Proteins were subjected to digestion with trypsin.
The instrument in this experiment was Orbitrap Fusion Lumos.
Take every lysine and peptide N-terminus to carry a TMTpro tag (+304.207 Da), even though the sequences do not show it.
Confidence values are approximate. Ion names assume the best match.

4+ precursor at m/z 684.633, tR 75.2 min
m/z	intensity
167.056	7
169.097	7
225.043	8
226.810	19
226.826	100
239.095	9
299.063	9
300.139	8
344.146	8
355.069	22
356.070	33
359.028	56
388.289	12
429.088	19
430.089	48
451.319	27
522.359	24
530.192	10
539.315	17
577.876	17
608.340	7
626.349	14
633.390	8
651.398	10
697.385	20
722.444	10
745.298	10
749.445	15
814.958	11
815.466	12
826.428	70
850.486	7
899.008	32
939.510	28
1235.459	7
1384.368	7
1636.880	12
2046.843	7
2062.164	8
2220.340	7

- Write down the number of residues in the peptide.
  Number of residues: 17.

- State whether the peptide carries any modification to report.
  Negative.

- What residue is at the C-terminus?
  Residue: lysine (K).

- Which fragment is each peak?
  169.097 internal PA, 300.139 internal PAM, 344.146 internal DDL, 451.319 y1, 522.359 y2, 530.192 internal PAMDD, 539.315 b2, 577.876 y5²⁺, 608.340 b3-H2O, 626.349 b3, 633.390 y3-H2O, 651.398 y3, 697.385 b4, 722.444 y4, 749.445 y8²⁺, 814.958 y9²⁺, 815.466 y9²⁺+i, 826.428 b5, 850.486 y10²⁺, 899.008 y11²⁺, 939.510 b6

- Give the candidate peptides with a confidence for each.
  AYSAELPAMDDLKAEAK - 0.99

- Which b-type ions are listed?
  b2, b3, b4, b5 and b6.